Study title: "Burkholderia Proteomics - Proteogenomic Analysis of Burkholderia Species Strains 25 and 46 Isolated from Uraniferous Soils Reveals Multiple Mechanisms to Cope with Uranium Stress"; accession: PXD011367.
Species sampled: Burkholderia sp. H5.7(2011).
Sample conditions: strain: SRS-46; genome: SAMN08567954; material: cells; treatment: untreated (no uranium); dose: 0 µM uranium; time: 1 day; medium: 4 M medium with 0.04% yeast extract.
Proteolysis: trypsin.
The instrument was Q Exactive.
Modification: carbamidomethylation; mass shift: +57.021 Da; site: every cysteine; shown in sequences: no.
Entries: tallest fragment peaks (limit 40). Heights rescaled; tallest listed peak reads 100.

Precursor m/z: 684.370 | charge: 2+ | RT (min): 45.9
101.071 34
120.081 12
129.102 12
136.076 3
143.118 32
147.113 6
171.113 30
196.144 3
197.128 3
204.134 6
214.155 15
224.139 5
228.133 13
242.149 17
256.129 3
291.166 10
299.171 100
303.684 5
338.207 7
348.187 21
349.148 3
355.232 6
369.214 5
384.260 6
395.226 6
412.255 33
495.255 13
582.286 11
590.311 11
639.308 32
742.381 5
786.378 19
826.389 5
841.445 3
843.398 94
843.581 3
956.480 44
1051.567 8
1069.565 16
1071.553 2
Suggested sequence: AVQLIGFGSFGSGK
P(correct): 99%
Chemical formula: C63H98N16O18
Bonds covered: 12 of 13
Protein: Bacterial DNA-binding family protein (hupB, A0A081V8L5)
Observed mass: 1366.725 Da
Specificity: one end was not made by the enzyme
Order taken from the database: A1-V2
Explained peaks: 147.113 -> y1 | 204.134 -> y2 | 291.166 -> y3 | 348.187 -> y4 | 495.255 -> y5 | 582.286 -> y6 | 639.308 -> y7 | 786.378 -> y8 | 843.398 -> y9 | 956.480 -> y10 | 1069.565 -> y11 | 171.113 -> b2 | 299.171 -> b3 | 412.255 -> b4 | 129.102 -> y1-H2O | 590.311 -> y12-H2O++ | 395.226 -> b4-NH3 | 143.118 -> a2 | 384.260 -> a4 | 214.155 -> int QL-CO | 228.133 -> int VQ | 242.149 -> int QL | 349.148 -> int GFGS | 355.232 -> int QLI | 101.071 -> imm(Q) | 120.081 -> imm(F)